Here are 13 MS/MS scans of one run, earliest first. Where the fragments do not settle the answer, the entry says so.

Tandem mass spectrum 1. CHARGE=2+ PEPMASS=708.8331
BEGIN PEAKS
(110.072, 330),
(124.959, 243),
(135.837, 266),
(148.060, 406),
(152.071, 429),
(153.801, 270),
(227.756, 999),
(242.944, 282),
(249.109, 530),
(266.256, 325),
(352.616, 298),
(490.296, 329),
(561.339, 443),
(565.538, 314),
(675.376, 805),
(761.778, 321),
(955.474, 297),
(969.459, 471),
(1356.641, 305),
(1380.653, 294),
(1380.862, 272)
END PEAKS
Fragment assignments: none
Possible sequences: no reliable match

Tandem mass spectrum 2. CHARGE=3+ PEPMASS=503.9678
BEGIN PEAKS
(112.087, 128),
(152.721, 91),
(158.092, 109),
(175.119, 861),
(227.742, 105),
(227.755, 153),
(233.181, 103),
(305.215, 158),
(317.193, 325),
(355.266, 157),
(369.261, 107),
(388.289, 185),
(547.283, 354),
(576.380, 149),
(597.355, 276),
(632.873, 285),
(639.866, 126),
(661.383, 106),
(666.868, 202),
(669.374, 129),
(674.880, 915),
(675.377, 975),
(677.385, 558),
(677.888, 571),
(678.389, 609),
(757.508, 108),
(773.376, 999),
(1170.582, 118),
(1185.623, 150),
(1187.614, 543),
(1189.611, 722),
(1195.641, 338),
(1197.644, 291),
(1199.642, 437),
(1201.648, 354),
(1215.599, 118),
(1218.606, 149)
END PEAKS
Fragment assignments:
* 175.119 = y1
* 317.193 = y3
* 547.283 = y5
* 773.376 = y7
* 369.261 = b1++
* 597.355 = b5++
* 632.873 = b6++
* 158.092 = y1-NH3
* 112.087 = imm R-NH3
* 305.215 = cleaved tag
Possible sequences:
  (+304.21)-K(+304.21)PETEAAR, probability 80%
  other, probability 20%

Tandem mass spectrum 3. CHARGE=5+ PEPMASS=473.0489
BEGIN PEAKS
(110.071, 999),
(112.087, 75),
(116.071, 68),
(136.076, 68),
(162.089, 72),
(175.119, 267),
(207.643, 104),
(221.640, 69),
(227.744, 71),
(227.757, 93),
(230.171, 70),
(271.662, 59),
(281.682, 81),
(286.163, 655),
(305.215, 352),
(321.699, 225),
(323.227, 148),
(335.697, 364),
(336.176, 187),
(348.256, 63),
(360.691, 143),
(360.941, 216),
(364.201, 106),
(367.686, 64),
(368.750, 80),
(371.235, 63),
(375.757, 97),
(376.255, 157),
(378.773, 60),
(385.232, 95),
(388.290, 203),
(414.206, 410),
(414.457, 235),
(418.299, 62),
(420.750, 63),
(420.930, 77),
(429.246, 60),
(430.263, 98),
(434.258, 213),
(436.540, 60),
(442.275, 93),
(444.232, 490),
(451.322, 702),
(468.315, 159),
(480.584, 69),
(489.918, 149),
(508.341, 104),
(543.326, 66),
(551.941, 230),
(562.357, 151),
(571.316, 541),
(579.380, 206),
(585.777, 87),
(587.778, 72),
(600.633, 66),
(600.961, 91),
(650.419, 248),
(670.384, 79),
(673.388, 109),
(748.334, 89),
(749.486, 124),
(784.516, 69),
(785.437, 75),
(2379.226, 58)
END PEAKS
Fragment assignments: none
Possible sequences: no peptide assigned

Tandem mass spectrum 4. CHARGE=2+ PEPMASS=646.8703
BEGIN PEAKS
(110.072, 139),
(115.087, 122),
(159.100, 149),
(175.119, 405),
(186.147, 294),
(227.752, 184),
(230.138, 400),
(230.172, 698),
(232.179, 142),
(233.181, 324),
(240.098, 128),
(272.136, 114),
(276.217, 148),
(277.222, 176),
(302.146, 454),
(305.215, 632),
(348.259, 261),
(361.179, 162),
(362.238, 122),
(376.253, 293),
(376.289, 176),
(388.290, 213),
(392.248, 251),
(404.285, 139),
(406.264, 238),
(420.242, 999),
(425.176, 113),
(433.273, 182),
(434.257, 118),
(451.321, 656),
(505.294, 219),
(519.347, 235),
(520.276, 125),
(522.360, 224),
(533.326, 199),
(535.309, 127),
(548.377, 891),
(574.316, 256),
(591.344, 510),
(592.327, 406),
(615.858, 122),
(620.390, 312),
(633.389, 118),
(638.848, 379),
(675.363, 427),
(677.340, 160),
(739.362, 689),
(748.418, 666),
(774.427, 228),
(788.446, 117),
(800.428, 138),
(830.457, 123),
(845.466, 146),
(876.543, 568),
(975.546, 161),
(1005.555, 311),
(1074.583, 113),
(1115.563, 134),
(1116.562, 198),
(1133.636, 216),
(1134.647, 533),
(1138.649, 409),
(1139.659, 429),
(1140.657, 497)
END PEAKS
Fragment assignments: none
Possible sequences: none found

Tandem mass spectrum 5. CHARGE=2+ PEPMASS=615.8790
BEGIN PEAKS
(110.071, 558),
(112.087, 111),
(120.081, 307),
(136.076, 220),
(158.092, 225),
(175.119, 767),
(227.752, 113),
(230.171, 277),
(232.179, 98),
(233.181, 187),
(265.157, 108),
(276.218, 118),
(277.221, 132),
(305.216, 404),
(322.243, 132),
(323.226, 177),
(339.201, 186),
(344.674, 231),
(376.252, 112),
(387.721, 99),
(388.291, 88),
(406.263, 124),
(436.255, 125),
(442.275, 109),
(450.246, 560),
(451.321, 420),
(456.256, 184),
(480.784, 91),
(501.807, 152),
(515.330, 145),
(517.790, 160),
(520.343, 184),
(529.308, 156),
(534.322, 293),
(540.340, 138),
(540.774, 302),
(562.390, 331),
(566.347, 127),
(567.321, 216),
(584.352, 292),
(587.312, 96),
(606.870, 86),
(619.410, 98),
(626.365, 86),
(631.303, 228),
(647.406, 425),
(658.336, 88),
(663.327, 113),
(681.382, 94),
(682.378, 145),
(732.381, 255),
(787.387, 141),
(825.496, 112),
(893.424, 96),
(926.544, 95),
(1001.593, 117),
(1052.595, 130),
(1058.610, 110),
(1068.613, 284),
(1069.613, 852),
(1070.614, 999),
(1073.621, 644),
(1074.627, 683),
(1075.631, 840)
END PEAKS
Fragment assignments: none
Possible sequences: not identified

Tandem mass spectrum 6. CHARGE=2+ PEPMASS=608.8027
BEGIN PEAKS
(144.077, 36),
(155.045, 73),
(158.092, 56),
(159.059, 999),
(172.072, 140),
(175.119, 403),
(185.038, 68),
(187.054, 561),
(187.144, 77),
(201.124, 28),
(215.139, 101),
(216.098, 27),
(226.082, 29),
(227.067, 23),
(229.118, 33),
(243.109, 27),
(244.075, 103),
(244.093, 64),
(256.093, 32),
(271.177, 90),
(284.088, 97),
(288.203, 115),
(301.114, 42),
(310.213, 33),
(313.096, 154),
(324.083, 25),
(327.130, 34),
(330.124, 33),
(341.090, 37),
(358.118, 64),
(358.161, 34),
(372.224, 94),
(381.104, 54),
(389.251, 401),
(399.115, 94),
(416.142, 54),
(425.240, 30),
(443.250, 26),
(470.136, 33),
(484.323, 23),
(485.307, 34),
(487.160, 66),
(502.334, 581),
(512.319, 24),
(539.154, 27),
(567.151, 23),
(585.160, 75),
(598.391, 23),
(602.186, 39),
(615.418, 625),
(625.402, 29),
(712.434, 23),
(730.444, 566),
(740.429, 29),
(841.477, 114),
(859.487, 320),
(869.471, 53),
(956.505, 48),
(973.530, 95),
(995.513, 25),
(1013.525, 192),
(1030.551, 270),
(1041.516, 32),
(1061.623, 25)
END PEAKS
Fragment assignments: none
Possible sequences: unknown

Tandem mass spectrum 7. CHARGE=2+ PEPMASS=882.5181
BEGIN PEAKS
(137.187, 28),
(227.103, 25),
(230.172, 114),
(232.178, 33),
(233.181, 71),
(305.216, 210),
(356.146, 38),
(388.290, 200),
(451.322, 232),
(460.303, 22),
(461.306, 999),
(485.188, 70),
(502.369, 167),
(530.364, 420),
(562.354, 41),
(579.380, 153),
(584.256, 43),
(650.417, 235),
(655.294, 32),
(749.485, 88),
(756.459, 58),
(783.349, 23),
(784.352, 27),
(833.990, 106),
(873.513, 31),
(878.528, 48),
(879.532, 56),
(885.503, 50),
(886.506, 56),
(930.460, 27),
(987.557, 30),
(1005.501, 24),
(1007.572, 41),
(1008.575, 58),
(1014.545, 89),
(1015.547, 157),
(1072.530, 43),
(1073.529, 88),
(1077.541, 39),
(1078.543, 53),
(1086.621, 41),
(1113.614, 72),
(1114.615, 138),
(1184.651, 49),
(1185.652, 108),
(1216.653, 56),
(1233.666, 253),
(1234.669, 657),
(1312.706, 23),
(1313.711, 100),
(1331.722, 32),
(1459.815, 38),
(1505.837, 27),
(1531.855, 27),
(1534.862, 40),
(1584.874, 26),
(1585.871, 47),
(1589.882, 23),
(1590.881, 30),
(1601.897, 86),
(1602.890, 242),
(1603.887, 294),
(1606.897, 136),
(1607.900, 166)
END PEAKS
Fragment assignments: none
Possible sequences: unidentified

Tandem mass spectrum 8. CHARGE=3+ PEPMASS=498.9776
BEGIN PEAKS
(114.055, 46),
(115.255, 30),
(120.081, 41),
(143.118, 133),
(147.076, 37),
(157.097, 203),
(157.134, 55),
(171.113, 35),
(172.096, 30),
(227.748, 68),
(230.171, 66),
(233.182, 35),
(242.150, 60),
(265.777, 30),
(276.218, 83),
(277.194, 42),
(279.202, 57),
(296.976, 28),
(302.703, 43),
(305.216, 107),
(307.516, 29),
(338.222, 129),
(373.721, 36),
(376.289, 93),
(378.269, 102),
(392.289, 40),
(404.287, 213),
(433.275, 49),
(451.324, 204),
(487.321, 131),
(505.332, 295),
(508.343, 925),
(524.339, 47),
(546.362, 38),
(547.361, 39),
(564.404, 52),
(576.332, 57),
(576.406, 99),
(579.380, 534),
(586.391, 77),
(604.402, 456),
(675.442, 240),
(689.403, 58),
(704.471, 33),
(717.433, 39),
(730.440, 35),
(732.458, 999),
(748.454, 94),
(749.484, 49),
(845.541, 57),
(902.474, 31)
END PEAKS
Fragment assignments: none
Possible sequences: no confident match

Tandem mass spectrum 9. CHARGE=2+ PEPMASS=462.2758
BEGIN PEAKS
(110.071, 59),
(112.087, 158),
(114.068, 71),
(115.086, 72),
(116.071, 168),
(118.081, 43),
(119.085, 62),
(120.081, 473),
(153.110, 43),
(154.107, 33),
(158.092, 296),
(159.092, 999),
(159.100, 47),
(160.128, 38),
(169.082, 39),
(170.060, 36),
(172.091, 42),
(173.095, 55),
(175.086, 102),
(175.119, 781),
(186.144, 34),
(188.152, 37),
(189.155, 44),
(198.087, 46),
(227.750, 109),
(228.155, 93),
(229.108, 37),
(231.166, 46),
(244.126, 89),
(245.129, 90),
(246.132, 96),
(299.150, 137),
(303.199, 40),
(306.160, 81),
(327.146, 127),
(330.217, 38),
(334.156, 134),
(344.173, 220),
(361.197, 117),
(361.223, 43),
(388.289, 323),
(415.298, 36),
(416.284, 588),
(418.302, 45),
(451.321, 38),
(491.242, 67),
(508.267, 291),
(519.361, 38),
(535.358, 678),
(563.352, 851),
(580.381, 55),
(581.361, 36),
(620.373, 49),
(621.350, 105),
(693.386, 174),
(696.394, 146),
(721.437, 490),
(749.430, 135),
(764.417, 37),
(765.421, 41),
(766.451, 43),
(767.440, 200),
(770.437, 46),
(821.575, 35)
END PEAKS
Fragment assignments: none
Possible sequences: no peptide assigned

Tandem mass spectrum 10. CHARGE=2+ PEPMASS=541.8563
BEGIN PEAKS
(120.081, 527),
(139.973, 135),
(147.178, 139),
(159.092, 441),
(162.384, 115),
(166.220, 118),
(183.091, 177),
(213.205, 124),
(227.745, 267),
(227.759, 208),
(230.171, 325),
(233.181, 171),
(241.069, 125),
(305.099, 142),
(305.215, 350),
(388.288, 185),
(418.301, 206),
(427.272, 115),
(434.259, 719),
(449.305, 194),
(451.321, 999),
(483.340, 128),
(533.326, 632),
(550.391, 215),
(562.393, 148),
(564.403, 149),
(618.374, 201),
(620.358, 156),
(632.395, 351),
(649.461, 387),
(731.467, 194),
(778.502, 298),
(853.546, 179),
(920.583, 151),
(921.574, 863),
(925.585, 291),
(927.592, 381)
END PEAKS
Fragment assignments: none
Possible sequences: no peptide assigned

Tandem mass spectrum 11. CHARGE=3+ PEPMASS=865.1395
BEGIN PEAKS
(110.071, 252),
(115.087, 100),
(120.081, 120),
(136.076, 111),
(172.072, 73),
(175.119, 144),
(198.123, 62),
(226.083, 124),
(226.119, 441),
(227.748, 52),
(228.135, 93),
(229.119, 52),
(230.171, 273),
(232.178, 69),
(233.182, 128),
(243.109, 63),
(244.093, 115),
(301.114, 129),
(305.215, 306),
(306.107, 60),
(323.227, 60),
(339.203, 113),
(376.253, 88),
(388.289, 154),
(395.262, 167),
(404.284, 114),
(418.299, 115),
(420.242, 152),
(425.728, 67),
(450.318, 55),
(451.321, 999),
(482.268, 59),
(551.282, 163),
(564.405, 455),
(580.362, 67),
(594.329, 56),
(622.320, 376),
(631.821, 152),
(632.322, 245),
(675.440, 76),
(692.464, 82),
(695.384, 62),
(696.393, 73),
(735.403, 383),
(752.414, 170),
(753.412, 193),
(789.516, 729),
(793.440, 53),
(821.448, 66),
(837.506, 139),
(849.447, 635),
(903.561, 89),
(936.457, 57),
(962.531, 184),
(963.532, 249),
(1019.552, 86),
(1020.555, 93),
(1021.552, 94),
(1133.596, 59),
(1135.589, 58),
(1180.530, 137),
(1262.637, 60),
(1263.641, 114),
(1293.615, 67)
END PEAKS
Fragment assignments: none
Possible sequences: no reliable match

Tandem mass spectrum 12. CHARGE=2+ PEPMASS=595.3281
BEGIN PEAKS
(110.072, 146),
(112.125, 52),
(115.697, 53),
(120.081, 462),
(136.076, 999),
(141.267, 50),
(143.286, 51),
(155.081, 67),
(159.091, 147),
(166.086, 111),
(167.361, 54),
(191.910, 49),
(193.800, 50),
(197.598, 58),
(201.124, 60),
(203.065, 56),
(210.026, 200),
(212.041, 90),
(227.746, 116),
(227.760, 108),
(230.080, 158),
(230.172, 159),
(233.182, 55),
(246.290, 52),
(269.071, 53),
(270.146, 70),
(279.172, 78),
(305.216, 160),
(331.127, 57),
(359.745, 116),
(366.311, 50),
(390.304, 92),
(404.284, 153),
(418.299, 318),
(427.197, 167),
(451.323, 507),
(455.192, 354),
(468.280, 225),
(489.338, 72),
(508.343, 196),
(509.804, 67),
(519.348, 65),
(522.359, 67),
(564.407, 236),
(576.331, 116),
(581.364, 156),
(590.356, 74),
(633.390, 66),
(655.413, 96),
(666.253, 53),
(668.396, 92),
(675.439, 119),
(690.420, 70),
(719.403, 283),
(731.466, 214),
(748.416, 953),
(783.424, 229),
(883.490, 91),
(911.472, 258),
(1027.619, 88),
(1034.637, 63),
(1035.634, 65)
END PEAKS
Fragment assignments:
* 166.086 = y1
* 279.172 = y2
* 418.299 = b1
* 519.348 = b2
* 633.390 = b3
* 748.416 = b4
* 911.472 = b5
* 390.304 = a1
* 883.490 = a5
* 331.127 = int TND
* 120.081 = imm F
* 136.076 = imm Y
* 305.216 = cleaved tag
Possible sequences:
  (+304.21)-ITNDYIF, probability 80%
  other, probability 20%

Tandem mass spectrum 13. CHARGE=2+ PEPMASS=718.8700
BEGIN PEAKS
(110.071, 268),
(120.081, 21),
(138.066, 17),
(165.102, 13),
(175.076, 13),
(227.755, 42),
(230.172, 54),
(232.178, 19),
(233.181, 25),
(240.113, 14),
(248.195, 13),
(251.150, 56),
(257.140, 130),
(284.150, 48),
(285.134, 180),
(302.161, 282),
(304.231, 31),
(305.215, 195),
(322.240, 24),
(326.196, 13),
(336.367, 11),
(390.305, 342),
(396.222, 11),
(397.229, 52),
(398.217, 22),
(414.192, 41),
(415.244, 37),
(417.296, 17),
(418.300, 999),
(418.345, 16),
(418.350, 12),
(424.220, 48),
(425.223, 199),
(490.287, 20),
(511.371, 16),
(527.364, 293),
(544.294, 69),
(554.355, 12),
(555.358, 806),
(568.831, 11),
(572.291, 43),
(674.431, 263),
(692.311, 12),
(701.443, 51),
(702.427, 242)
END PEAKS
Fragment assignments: none
Possible sequences: none found

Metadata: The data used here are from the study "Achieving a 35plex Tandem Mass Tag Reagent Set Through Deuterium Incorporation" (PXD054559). Derived from Homo sapiens. Experimental condition: material: cells. Proteins were digested with trypsin. Fragmentation was carried out by HCD.